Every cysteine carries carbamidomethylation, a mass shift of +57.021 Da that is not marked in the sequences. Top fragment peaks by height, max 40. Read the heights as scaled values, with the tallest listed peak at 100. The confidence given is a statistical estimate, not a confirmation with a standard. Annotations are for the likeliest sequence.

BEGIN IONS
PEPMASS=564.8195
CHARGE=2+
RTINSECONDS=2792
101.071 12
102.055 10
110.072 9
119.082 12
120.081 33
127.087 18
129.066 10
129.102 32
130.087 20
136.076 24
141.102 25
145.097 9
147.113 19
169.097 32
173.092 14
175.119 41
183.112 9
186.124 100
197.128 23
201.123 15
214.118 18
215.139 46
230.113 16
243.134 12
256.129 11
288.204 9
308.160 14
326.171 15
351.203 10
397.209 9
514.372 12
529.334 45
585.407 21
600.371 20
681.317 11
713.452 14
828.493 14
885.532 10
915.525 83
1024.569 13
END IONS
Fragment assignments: imm E = 102.055, y1 = 175.119, a2 = 186.124, b2 = 214.118, y2 = 288.204, y4 = 514.372, y5 = 585.407, y7 = 828.493, y8 = 915.525
Peptide call: NVSNEALLLR
Probability: 0.99
Close rivals: none
PTMs: none; Molecular formula: C48H85N15O16; Error: -4.8 ppm; Intensity explained: 36%; Bond coverage: 6 of 9; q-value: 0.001; Order not fixed by the main ion series: N1-V2, N4-E5

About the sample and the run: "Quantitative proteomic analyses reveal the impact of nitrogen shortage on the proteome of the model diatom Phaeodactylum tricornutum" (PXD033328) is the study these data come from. The origin of the sample is Phaeodactylum tricornutum. The sample: strain: Pt1 CCMP2561; material: cells; time: 7 days. The proteins underwent trypsin digestion. The spectra come from Q Exactive HF, and fragmentation was by HCD.